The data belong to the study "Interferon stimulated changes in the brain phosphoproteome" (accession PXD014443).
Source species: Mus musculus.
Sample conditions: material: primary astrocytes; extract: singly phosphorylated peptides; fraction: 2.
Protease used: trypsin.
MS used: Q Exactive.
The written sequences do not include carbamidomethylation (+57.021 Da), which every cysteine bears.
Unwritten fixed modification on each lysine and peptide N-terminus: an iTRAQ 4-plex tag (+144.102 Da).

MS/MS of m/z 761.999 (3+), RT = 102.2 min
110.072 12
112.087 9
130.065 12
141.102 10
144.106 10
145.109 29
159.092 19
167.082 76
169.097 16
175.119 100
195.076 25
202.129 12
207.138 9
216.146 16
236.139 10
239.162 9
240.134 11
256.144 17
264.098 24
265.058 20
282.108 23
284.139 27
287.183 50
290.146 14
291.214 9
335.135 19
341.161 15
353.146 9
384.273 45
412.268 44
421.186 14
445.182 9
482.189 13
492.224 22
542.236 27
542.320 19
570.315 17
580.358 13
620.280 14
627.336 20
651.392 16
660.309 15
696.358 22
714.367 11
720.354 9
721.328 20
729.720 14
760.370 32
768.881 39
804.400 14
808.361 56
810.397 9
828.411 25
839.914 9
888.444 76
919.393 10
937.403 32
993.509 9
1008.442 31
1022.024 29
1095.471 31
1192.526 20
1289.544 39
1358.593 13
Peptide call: AAPWGSNPS[Phospho]PSAESTQAMDR
Confidence: 0.99
Next best: none in contention
Modified residues: phosphorylation on S9 | Monoisotopic mass: 2282.9749 Da | Bond coverage: 17 of 19 | Taxon: Mus musculus | Observed mass: 2282.975 Da | Stretches of unproven order: P3-W4, P8-S9
Peak assignments: 175.119 (y1); 808.361 (y7); 287.183 (b2); 937.403 (y8); 1008.442 (y9); 1095.471 (y10); 145.109 (tag ion); 542.236 (internal PWGSN); 828.411 (b7); 696.358 (b6-H2O); 492.224 (y4); 627.336 (b5); 721.328 (y6); 1192.526 (y11); 542.320 (a4); 159.092 (W immonium); 570.315 (b4); 216.146 (b1); 341.161 (internal PWG); 421.186 (y3); 290.146 (y2); 620.280 (y5); 1358.593 (y13-H3PO4); 714.367 (b6); 919.393 (y8-H2O); 810.397 (b7-H2O); 112.087 (R-NH3 immonium); 445.182 (internal WGSN)